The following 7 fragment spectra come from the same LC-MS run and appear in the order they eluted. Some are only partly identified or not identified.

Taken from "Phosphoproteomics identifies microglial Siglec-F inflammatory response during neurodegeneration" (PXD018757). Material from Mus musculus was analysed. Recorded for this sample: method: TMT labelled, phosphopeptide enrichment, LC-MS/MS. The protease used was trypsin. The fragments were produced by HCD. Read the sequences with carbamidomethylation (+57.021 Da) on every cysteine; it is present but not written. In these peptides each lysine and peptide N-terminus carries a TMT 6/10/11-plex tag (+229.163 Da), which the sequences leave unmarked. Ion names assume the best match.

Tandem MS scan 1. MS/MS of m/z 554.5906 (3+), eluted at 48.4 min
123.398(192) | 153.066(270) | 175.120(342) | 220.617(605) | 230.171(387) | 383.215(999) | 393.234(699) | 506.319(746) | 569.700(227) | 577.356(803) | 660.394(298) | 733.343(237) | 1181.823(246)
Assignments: 175.120 (y1), 230.171 (tag ion), 383.215 (y3), 393.234 (b1), 506.319 (b2), 577.356 (b3), 660.394 (b4-H2O)
Best match: YLATAS(ph)TM(ox)DHAR
How sure: 50%
Also possible: YLATAST(ph)M(ox)DHAR (25%); YLAT(ph)ASTM(ox)DHAR (15%)
Positional isomers that this scan does not fully resolve.

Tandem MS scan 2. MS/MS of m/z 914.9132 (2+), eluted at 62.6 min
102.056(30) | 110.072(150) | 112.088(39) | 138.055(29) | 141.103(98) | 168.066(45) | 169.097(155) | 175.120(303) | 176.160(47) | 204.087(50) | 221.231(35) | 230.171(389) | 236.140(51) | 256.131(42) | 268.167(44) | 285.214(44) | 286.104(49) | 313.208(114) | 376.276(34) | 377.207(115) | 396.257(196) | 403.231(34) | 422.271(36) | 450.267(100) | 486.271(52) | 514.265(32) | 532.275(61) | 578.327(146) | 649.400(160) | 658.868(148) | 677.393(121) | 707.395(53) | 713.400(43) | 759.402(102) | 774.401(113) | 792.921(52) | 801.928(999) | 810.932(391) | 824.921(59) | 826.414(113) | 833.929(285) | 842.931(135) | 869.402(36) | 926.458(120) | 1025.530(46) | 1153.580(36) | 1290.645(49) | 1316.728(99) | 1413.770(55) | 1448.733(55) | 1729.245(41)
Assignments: 102.056 (imm E), 110.072 (imm H), 112.088 (imm R-NH3), 175.120 (y1), 230.171 (tag ion), 377.207 (b1), 403.231 (y3), 450.267 (b2-CH4SO), 486.271 (a2), 514.265 (b2), 532.275 (y4), 578.327 (b3-CH4SO), 677.393 (b4-CH4SO), 774.401 (y6)
Best match: M(ox)HQVM(ox)S(ph)IEEVER
How sure: 90%
Also possible: -
Stretches of unproven order: Q3-S6, I7-E8, V10-E11

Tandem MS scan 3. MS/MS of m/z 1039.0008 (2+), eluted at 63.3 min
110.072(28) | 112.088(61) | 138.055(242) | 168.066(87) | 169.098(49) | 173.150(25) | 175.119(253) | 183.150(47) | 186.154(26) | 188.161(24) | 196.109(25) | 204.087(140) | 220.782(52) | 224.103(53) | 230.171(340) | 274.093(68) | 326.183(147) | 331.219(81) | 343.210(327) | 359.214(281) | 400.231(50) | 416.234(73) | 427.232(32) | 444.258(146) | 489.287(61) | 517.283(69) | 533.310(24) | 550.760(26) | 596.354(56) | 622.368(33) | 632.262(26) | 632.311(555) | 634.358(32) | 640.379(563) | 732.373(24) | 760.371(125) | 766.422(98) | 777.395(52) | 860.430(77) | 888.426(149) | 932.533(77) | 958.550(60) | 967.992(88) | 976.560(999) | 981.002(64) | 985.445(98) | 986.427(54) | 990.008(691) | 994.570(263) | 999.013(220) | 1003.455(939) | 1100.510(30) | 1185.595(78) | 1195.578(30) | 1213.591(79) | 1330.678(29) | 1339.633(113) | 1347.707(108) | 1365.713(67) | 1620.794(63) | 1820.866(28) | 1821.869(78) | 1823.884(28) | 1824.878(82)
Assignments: 112.088 (imm R-NH3), 169.098 (int PA), 175.119 (y1), 230.171 (tag ion), 326.183 (y3-NH3), 331.219 (a1), 343.210 (y3), 359.214 (b1), 416.234 (b2), 427.232 (y4-NH3), 444.258 (y4), 489.287 (a3), 517.283 (b3), 622.368 (y6-H2O), 632.311 (b4), 640.379 (y6), 732.373 (a5), 760.371 (b5), 766.422 (y8-H3PO4), 860.430 (a6), 888.426 (b6), 976.560 (y10-H3PO4), 985.445 (b7-H2O), 986.427 (b7-NH3), 990.008 (parent-H3PO4(2+)), 1003.455 (b7), 1100.510 (b8), 1185.595 (a9), 1195.578 (b9-H2O), 1213.591 (b9), 1339.633 (b11-H3PO4), 1347.707 (y13-H3PO4), 1620.794 (y16-H3PO4)
Best match: EGTDQQDPIGS(ph)PVTPAR
How sure: 99%
Also possible: -
Stretches of unproven order: G10-S11, P12-V13, P15-A16

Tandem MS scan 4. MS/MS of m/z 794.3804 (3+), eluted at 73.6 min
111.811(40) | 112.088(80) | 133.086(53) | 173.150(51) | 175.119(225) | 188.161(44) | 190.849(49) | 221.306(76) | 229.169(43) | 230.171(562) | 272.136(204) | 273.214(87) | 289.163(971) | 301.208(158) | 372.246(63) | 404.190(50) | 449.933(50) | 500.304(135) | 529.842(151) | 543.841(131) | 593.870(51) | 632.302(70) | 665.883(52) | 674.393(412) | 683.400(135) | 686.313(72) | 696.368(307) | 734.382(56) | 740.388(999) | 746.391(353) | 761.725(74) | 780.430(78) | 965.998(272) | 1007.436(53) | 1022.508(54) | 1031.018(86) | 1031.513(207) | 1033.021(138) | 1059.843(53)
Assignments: 112.088 (imm R-NH3), 175.119 (y1), 230.171 (tag ion), 272.136 (y2-NH3), 273.214 (a1), 289.163 (y2), 301.208 (b1), 372.246 (b2), 404.190 (y3), 500.304 (b3), 543.841 (b6(2+)), 632.302 (y5), 761.725 (parent-H3PO4(3+))
Best match: AAQQTKGSY(ph)M(ox)EVEDNR
How sure: 50%
Also possible: AAQQTKGS(ph)YM(ox)EVEDNR (40%)
Positional isomers that this scan does not fully resolve.

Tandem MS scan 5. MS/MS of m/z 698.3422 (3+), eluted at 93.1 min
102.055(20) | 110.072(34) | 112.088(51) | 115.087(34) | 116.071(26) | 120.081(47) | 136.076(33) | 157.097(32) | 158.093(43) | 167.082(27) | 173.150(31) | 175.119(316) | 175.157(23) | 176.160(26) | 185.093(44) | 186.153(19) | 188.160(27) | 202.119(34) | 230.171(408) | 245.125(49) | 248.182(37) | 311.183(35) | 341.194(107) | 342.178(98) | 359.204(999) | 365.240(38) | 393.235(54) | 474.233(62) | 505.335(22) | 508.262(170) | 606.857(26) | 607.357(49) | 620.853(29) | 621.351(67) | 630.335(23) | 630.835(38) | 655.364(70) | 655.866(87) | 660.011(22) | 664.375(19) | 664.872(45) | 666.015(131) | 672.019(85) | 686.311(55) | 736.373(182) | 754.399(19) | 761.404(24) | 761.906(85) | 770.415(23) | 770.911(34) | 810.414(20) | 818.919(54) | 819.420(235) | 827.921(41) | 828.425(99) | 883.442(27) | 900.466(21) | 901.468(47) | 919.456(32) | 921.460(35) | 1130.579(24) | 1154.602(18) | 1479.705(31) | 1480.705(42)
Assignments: 112.088 (imm R-NH3), 120.081 (imm F), 136.076 (imm Y), 157.097 (int PS-CO), 158.093 (y1-NH3), 167.082 (int PS-H2O), 175.119 (y1), 185.093 (int PS), 230.171 (tag ion), 245.125 (y2-NH3), 341.194 (y3-H2O), 342.178 (y3-NH3), 359.204 (y3), 365.240 (a1), 393.235 (b1), 474.233 (y4), 505.335 (int FK), 508.262 (b2), 620.853 (b6(2+)), 621.351 (b3), 630.335 (y9-H3PO4(2+)), 655.364 (b7-H3PO4(2+)), 655.866 (b7-H3PO4(2+) M+1), 686.311 (y6), 736.373 (b4), 761.404 (b9-H3PO4(2+)), 818.919 (b10-H3PO4(2+)), 883.442 (b5)
Best match: YDLDFKS(ph)PDDPSR
How sure: 99%
Also possible: -
Stretches of unproven order: P8-D9, P11-S12

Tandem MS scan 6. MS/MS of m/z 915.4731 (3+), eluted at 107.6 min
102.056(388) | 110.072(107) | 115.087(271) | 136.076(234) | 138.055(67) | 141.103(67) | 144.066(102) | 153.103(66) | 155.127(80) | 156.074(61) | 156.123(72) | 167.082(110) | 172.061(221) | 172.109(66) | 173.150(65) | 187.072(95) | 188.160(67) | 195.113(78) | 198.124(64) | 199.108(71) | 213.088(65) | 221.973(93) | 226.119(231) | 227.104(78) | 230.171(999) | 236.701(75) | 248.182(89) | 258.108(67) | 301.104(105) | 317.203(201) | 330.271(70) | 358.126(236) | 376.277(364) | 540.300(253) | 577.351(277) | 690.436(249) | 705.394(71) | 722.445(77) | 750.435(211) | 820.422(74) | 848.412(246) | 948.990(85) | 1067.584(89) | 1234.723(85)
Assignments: 102.056 (imm E), 230.171 (tag ion), 317.203 (b1), 376.277 (y1), 540.300 (b4-H3PO4), 577.351 (y3), 690.436 (y4), 750.435 (b6-H3PO4), 820.422 (a6), 848.412 (b6), 948.990 (y16(2+))
Best match: SPGS(ph)PLPPLPEDGEGSEVINSK
How sure: 90%
Also possible: -
Stretches of unproven order: P2-L6, P7-V18, N20-S21

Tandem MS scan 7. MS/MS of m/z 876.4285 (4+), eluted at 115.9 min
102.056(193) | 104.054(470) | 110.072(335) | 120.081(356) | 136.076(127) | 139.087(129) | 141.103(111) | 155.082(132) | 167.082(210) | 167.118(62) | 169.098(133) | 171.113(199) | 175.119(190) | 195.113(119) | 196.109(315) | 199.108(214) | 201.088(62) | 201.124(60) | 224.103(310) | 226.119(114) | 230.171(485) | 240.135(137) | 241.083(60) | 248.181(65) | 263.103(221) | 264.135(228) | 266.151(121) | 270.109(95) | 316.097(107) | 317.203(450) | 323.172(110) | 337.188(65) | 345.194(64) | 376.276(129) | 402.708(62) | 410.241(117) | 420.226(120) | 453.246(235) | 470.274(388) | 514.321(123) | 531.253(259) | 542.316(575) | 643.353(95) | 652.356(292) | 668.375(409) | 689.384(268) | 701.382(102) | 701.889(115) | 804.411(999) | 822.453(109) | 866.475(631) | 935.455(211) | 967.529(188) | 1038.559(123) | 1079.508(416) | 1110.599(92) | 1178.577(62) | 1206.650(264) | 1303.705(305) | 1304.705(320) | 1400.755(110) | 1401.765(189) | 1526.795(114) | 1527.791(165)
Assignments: 102.056 (imm E), 104.054 (imm M), 120.081 (imm F), 141.103 (int PA-CO), 155.082 (int PG), 167.118 (int PP-CO), 169.098 (int PA), 171.113 (int TP-CO), 175.119 (y1), 195.113 (int PP), 199.108 (int TP), 201.088 (int AE), 226.119 (int PGA), 230.171 (tag ion), 240.135 (int PAA), 263.103 (int FD), 266.151 (int PPA), 317.203 (b1), 337.188 (int PPAA), 453.246 (y4-NH3), 470.274 (y4), 514.321 (a4), 542.316 (b4), 643.353 (y13-H2O(2+)), 652.356 (y13(2+)), 668.375 (y6), 689.384 (b5), 804.411 (b6), 866.475 (y8), 935.455 (b7), 967.529 (y9), 1038.559 (y10), 1079.508 (b9), 1178.577 (b10), 1206.650 (y12), 1303.705 (y13), 1304.705 (y13 M+1), 1400.755 (y14), 1526.795 (y16-H2O), 1527.791 (y16-NH3)
Best match: SPGAFDMSGVGGS(ph)LAESVGSPPPAATPTPTPPTR
How sure: 45%
Also possible: SPGAFDMSGVGGSLAESVGS(ph)PPPAATPTPTPPTR (40%); SPGAFDMSGVGGSLAES(ph)VGSPPPAATPTPTPPTR (10%)
Positional isomers that this scan does not fully resolve.